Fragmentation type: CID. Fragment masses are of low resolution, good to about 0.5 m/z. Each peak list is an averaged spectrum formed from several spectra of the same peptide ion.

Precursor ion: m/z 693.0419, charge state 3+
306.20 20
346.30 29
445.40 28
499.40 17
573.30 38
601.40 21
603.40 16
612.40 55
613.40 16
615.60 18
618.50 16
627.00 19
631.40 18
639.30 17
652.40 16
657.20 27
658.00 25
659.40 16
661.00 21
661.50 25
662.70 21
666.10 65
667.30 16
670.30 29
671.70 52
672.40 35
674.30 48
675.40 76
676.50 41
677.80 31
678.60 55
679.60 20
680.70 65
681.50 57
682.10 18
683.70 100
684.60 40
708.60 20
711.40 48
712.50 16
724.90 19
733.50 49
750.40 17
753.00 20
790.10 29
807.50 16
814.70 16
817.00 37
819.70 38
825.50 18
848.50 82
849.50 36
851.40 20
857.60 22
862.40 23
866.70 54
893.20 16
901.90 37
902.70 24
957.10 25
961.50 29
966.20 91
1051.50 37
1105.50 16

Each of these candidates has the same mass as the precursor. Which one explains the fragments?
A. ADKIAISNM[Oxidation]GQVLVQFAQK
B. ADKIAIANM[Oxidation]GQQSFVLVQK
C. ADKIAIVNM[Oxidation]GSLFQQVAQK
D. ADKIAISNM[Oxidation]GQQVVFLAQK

C = ADKIAIVNM[Oxidation]GSLFQQVAQK. Ion types: b and y; matched: 12 for A, 10 for B, 21 for C and 11 for D.

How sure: 99%
Explained peaks:
346.30 y3 +AQK
445.40 y4 +V
573.30 y5 +Q
848.50 y7 +FQ
961.50 y8 +L
1105.50 y10 +GS
627.00 y11 2+ +M[Oxidation]
683.70 y12 2+ +N
733.50 y13 2+ +V
790.10 y14 2+ +I
499.40 b5
612.40 b6 +I
711.40 b7 +V
615.60 b12 2+
753.00 b14 2+ +FQ
817.00 b15 2+ +Q
866.70 b16 2+ +V
901.90 b17 2+ +A
966.20 b18 2+ +Q
807.50 b8-H2O
857.60 b16-H2O 2+
893.20 b17-H2O 2+
957.10 b18-H2O 2+
825.50 b8 or y15 2+
613.40 b6 isotope
712.50 b7 isotope
849.50 y7 isotope